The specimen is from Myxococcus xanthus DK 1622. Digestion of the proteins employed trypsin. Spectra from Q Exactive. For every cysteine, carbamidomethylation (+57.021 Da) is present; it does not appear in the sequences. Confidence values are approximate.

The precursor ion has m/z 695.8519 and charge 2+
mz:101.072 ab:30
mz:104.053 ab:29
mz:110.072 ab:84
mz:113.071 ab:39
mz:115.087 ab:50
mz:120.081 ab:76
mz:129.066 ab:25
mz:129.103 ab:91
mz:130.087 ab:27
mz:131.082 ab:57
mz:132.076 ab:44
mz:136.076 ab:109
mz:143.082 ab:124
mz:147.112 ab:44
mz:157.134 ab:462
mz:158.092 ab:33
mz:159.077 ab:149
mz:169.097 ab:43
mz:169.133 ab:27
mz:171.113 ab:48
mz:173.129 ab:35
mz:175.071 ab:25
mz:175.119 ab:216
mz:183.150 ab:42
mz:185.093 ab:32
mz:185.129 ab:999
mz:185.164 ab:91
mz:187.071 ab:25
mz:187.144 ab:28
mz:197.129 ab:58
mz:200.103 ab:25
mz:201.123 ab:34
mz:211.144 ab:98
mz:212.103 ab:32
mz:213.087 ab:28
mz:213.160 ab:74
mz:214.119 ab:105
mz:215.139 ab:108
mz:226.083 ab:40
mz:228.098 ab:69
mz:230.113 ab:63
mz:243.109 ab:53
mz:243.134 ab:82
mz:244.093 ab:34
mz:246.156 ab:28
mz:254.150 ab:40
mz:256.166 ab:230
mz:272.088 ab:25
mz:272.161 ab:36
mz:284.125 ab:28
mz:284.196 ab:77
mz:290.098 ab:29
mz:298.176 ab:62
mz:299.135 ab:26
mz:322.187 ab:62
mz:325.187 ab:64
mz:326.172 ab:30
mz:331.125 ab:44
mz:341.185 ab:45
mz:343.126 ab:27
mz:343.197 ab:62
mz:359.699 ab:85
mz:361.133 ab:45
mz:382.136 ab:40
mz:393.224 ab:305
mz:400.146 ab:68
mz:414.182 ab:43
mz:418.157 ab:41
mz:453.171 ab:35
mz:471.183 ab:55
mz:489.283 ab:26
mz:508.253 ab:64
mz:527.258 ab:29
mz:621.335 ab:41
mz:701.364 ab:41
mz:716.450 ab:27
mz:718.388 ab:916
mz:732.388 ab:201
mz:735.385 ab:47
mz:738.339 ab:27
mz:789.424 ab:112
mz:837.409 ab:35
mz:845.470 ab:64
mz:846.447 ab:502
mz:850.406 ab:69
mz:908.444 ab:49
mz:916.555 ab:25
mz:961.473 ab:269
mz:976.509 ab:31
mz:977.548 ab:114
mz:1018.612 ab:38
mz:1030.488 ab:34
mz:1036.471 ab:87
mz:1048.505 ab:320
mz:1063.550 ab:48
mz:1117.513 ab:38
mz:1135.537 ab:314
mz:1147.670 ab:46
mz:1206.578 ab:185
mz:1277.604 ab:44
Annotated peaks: 101.072 is internal GA-CO; 115.087 is internal AA-CO; 120.081 is F immonium; 129.066 is internal GA; 131.082 is internal AS-CO; 143.082 is internal AA; 157.134 is a2+; 158.092 is y1-NH3+; 159.077 is internal AS; 169.097 is internal AP; 175.071 is internal SS; 175.119 is y1+; 183.150 is internal PL-CO; 185.129 is b2+; 187.071 is internal DA; 211.144 is internal PL; 212.103 is internal AAS-H2O; 230.113 is internal AAS; 244.093 is internal DGA; 256.166 is b3+; 272.088 is internal SSD-H2O; 290.098 is internal SSD; 322.187 is y2+; 325.187 is b4-H2O+; 326.172 is internal PLD; 331.125 is internal SDGA; 343.197 is b4+; 361.133 is internal ASSD; 393.224 is y3+; 508.253 is y4+; 621.335 is y5+; 701.364 is y6-NH3+; 718.388 is y6+; 789.424 is y7+; 846.447 is y8+; 961.473 is y9+; 1030.488 is y10-H2O+; 1048.505 is y10+; 1135.537 is y11+; 1206.578 is y12+; 1277.604 is y13+
Putative peptide: LAASSDGAPLDAFR [very strong, 99%]
Chemical formula: C60H95N17O21
Monoisotopic mass: 1389.6888 Da
Explained intensity: 67%
Backbone bonds with an ion: 13 of 13
Species: Myxococcus xanthus
Neutral mass: 1389.689 Da
Residues the ladder does not order: none